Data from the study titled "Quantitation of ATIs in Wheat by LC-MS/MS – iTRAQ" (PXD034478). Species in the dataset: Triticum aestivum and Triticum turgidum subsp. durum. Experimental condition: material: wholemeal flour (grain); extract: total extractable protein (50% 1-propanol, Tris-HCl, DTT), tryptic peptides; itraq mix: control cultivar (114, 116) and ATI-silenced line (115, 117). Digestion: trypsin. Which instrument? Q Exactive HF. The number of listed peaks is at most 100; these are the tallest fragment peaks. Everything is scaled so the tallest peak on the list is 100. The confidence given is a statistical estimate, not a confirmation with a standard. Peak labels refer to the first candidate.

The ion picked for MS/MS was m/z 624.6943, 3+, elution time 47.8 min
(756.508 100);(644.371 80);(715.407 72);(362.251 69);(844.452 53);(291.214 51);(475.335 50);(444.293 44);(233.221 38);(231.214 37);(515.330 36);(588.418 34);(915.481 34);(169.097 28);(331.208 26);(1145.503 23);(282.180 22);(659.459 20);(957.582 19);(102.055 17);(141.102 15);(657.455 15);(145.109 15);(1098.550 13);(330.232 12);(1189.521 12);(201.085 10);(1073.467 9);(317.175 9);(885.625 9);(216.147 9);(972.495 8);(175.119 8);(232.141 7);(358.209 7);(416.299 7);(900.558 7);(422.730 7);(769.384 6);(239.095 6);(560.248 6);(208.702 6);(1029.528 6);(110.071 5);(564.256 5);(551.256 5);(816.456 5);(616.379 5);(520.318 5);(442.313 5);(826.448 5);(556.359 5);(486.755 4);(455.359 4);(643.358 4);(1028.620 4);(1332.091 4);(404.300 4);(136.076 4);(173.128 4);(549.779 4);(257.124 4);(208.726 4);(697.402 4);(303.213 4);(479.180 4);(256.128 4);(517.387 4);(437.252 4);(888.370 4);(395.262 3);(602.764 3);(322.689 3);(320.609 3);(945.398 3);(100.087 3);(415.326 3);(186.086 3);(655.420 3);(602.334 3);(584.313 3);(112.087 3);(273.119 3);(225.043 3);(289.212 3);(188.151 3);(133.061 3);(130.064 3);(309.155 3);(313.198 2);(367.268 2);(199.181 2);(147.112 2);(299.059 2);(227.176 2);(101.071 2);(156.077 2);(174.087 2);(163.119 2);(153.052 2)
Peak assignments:
102.055	Imm-E
141.102	int PA-CO
145.109	cleaved tag
169.097	int PA
186.086	int AGG
199.181	int LI-CO
201.085	int AE
227.176	int LI
232.141	b1+
256.128	int SPA
273.119	int AGGS
282.180	int PAL
291.214	y1+
303.213	a2+
313.198	b2-H2O+
330.232	y5++
331.208	b2+
362.251	y2+
395.262	int PALI
416.299	a3+
444.293	b3+
475.335	y3+
515.330	b4+
588.418	y4+
616.379	a5+
644.371	b5+
659.459	y5+
697.402	b6-H2O+
715.407	b6+
756.508	y6+
816.456	a7+
826.448	b7-H2O+
844.452	b7+
900.558	y8+
915.481	b8+
957.582	y9+
1028.620	y10+
1029.528	b10+
1098.550	b11-H2O+
Peptide: [iTRAQ4plex]-SVIAEAEAGGSPALIAK[iTRAQ4plex]
Chance of being right: 0.99
Other possibilities: none
Chemical formula: C77[13C]6H142N20[15N]2O26
Precursor error: +0.2 ppm
Observed mass: 1871.061 Da